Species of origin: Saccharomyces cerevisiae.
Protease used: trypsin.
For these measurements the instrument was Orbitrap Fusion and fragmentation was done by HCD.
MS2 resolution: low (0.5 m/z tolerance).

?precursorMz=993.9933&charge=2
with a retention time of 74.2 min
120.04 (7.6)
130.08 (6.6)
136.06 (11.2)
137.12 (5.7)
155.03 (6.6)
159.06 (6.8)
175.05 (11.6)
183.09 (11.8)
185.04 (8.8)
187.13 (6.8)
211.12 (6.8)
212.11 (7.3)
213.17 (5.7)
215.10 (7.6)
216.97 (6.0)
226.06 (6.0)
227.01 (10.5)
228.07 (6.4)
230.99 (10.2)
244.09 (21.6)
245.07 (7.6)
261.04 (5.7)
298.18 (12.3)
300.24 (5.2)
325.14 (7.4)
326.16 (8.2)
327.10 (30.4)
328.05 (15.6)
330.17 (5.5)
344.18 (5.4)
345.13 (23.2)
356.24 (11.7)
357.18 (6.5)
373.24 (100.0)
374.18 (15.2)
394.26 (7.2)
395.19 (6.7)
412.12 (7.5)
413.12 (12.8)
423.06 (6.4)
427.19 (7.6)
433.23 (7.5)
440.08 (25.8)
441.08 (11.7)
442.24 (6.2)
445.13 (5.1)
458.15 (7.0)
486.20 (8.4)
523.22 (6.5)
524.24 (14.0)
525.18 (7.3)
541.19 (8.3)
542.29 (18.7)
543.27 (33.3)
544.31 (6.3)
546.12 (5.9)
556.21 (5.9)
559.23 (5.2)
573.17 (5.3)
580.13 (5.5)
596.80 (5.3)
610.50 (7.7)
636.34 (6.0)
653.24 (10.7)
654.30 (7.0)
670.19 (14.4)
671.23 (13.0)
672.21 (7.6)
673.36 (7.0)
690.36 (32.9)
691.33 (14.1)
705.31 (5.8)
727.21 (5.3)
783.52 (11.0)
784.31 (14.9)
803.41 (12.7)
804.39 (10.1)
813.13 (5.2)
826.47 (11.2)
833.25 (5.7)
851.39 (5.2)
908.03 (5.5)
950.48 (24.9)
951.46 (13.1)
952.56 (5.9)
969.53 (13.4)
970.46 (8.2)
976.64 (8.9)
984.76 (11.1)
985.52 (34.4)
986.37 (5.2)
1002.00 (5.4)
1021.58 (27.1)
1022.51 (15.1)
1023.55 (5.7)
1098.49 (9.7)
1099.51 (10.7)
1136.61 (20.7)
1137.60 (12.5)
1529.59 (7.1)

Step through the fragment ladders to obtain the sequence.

The neutral mass calculated from the precursor m/z 993.9933 and charge 2+ is 1985.972 Da.

y ions: C-terminus first, starting mass water plus a proton (19.018):
y1 175.05: +156.03 = R
y3 373.24: +198.19 = a mass that would fit P + T, or V + V
y4 486.20: +112.96 = L/I
y5 543.27: +57.07 = G
y6 690.36: +147.09 = F
y7 803.41: +113.05 = L/I
y8 950.48: +147.07 = F
y9 1021.58: +71.10 = A
y10 1136.61: +115.03 = D
MH+ minus the last y ion: 850.37 = an unresolved gap

b series, read from the N-terminus, beginning at a proton (1.007):
b2 244.09: +243.08 = a mass that would fit D + K/Q, or E + N, or G + W, or R + S
b3 345.13: +101.04 = T
b4 458.15: +113.02 = L/I
b5 559.23: +101.08 = T
b7 851.39: +292.16 = a mass that would fit E + Y

These singly charged ions give only part of the sequence: <gap 243.08>TLT<gap 292.16>DAFLFGL<gap 198.19>R. Any L could be I.

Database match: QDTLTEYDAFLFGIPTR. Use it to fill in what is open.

The gap of 243.08 is QD, calculated 243.086.
The gap of 292.16 is EY, calculated 292.106.
The gap of 198.19 is PT, calculated 198.100.
Peptide mass: 1985.973 Da (calculated).

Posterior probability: 0.99
Fragment matches:
imm. F 120.04
imm. Y 136.06
y1 175.05
b2-H2O 226.06
b2-NH3 227.01
b2 244.09
b3-H2O 327.10
b3 345.13
y3-NH3 356.24
y3 373.24
y3 M+1 374.18
b4-H2O 440.08
b4 458.15
y4 486.20
b5-H2O 541.19
b5-NH3 542.29
y5 543.27
y5 M+1 544.31
b5 559.23
b6-H2O 670.19
y6 690.36
y6 M+1 691.33
y7 803.41
b7 851.39
y8 950.48
y8 M+1 951.46
y9 1021.58
y9 M+1 1022.51
y10 1136.61
y10 M+1 1137.60